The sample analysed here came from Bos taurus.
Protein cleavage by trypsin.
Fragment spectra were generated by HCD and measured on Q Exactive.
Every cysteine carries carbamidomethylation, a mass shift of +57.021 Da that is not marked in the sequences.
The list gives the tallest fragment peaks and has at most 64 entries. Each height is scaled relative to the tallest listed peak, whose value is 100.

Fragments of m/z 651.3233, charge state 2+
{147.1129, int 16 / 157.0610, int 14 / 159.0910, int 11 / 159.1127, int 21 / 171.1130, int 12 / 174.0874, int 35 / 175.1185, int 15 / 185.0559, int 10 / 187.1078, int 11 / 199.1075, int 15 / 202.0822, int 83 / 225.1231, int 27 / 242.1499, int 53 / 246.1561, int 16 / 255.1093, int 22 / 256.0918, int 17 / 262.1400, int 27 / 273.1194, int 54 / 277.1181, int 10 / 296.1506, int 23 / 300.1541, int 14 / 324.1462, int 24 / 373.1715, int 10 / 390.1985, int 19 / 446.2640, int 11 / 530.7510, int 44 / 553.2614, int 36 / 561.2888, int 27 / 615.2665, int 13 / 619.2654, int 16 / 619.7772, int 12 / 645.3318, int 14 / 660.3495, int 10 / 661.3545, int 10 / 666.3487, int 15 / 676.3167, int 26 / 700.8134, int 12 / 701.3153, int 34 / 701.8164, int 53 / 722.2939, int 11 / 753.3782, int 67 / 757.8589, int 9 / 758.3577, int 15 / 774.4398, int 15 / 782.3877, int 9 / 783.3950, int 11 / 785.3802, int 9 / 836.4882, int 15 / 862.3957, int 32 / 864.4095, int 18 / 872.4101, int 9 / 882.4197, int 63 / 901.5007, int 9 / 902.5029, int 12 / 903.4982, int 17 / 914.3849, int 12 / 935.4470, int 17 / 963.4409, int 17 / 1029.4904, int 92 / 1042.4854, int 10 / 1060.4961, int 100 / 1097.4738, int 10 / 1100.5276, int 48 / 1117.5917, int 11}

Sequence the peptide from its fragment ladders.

For precursor m/z 651.3233 and charge 2+: neutral mass 1300.632 Da.

y ladder from the C-terminus, baseline water + proton = 19.018:
y1 147.1129: +128.0951 = K
y2 262.1400: +115.0271 = D
y4 446.2640: +184.1240 = a mass that would fit A + L/I
y5 561.2888: +115.0248 = D
y6 676.3167: +115.0279 = maybe D
y7 862.3957: +186.0790 = W
y8 963.4409: +101.0452 = T
y9 1060.4961: +97.0552 = P
Delta (MH+ - last y): 241.14 = a mass that would fit L/I + Q

Putting the steps together: (241.14 Da)PTW(115.0279 Da)D(184.1240 Da)DK. This is not a full sequence.

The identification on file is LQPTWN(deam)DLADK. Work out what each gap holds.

241.14 = LQ (calculated 241.143)
115.0279 = N(deam) (calculated 115.027)
184.1240 = LA (calculated 184.121)
Its calculated mass is 1300.630 Da, and the precursor gives 1300.632.

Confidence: high
What each peak is: 147.11 y_1, 159.09 Imm-W, 225.12 b_2-NH3, 242.15 b_2, 262.14 y_2, 300.15 int DLA, 446.26 y_4, 530.75 y_9++, 561.29 y_5, 676.32 y_6, 862.40 y_7, 963.44 y_8, 1042.49 y_9-H2O, 1060.50 y_9